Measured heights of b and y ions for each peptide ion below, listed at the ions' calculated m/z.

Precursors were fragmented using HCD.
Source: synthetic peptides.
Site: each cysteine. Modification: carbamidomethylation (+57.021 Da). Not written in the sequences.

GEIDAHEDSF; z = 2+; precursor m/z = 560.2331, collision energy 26
166.086 752 y1
187.071 745 b2
253.118 296 y2
300.155 118 b3
415.182 36 b4
467.201 488 y8 2+
623.278 61 b6
634.247 142 y5
705.284 252 y6
752.321 57 b7
820.311 999 y7
867.348 317 b8
933.395 931 y8
954.380 612 b9

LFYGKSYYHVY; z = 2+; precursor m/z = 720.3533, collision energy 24
182.081 33 y1
261.160 303 b2
281.150 132 y2
418.208 90 y3
424.223 45 b3
481.245 27 b4
508.745 34 y8 2+
580.282 951 b9 2+
581.272 61 y4
590.277 469 y9 2+
629.816 999 b10 2+
663.811 199 y10 2+
831.367 123 y6
859.435 44 b7
959.462 53 y7
1016.484 223 y8
1022.498 202 b8
1159.557 162 b9
1179.547 328 y9

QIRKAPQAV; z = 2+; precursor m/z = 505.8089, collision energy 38
118.086 311 y1
189.123 290 y2
242.150 53 b2
299.195 68 b5 2+
317.182 41 y3
347.722 598 b6 2+
398.251 358 b3
411.751 242 b7 2+
414.235 172 y4
447.269 215 b8 2+
485.272 21 y5
526.346 403 b4
597.383 999 b5
694.436 120 b6
769.468 126 y7
822.494 267 b7
882.552 43 y8
893.532 71 b8

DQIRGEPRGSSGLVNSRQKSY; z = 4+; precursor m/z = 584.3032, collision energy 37
182.081 523 y1
244.093 202 b2
269.113 261 y2
350.175 6 b6 2+
357.177 16 b3
384.704 12 y6 2+
397.208 30 y3
441.725 23 y7 2+
476.752 77 b8 2+
491.259 36 y8 2+
505.262 12 b9 2+
513.278 51 b4
525.267 29 y4
545.957 73 y15 3+
547.801 8 y9 2+
548.778 19 b10 2+
570.299 51 b5
592.294 40 b11 2+
603.982 127 b17 3+
607.978 16 y17 3+
619.828 79 y11 2+
620.805 869 b12 2+
646.668 92 b18 3+
660.012 10 y18 3+
663.344 999 y12 2+
677.347 643 b13 2+
681.368 43 y5
689.367 464 b19 3+
697.707 20 y19 3+
699.342 704 b6
718.377 58 b20 3+
726.881 105 b14 2+
768.400 120 y6
769.905 13 y14 2+
783.903 52 b15 2+
818.432 23 y15 2+
827.419 15 b16 2+
882.443 267 y7
882.953 20 y16 2+
911.464 12 y17 2+
981.511 63 y8

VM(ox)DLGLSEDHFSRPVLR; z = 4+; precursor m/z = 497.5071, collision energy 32
175.119 134 y1
247.111 74 b2
288.203 7 y2
337.866 77 y8 3+
362.138 101 b3
364.232 37 y6 2+
376.209 47 y9 3+
437.767 111 y7 2+
448.234 162 y11 3+
475.222 8 b4
484.324 66 y4
485.928 69 y12 3+
504.935 130 y13 3+
506.296 496 y8 2+
532.244 33 b5
542.630 51 y14 3+
563.809 214 y9 2+
580.972 50 y15 3+
628.331 223 y10 2+
629.984 20 y16 3+
645.328 13 b6
671.847 853 y11 2+
728.389 172 y12 2+
756.900 999 y13 2+
813.442 127 y14 2+
870.955 53 y15 2+

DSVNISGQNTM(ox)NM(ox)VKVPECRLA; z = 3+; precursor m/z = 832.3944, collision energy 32
203.066 137 b2
302.135 96 b3
359.240 13 y3
373.187 18 y6 2+
416.178 268 b4
486.768 12 y8 2+
519.271 145 y4
529.262 99 b5
648.313 29 y5
740.359 19 y12 2+
745.366 999 y6
790.883 31 y13 2+
844.435 200 y7
847.905 65 y14 2+
911.934 38 y15 2+
940.445 86 y16 2+
972.530 100 y8
983.961 196 y17 2+
1040.503 41 y18 2+
1071.598 61 y9
1097.524 34 y19 2+